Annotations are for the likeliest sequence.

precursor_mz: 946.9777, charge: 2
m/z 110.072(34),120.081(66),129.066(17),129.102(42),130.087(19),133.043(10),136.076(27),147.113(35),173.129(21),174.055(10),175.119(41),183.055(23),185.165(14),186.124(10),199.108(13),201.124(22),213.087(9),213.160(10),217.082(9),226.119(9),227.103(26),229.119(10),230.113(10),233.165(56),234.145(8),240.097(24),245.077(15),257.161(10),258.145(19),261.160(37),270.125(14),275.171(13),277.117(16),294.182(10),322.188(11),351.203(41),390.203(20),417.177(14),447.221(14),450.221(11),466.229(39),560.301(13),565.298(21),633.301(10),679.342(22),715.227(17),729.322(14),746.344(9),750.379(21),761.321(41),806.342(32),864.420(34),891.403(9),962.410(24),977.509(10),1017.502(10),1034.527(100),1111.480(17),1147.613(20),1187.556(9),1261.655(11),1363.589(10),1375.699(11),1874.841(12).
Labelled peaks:
- 147.113: y1 +K
- 294.182: y2 +F
- 351.203: y3 +G
- 466.229: y4 +N[Deamidated]
- 565.298: y5 +V
- 679.342: y6 +N
- 750.379: y7 +A
- 864.420: y8 +N
- 977.509: y9 +L
- 1034.527: y10 +G
- 1147.613: y11 +I
- 1261.655: y12 +N
- 1375.699: y13 +N
- 261.160: b2 +LF
- 390.203: b3 +E
- 746.344: b6 +QNN
- 129.102: y1-H2O
- 130.087: y1-NH3
- 1017.502: y10-NH3
- 729.322: b6-NH3
- 233.165: a2
- 277.117: int. FE
- 120.081: imm. F
First choice: LFEQNNIGLNANVN[Deamidated]GFK, very strong, 99%
Modified residues: deamidation on N14 | Cleavages seen: 15 of 16 | Residues the ladder does not order: L1-F2

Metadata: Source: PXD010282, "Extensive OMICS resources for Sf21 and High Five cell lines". Organisms in this study: Spodoptera frugiperda and Trichoplusia ni. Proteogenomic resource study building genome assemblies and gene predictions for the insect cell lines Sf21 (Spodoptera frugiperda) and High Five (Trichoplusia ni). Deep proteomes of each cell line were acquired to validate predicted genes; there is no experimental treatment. Sample conditions: strain: Sf21; material: cells; extract: tryptic peptides, high pH reversed-phase prefractionated; method: MaxQuant Andromeda peak list, HCD FTMS. Enzyme used for proteolysis: trypsin. Fragment m/z values are singly charged equivalents where a charge could be assigned, and as recorded otherwise.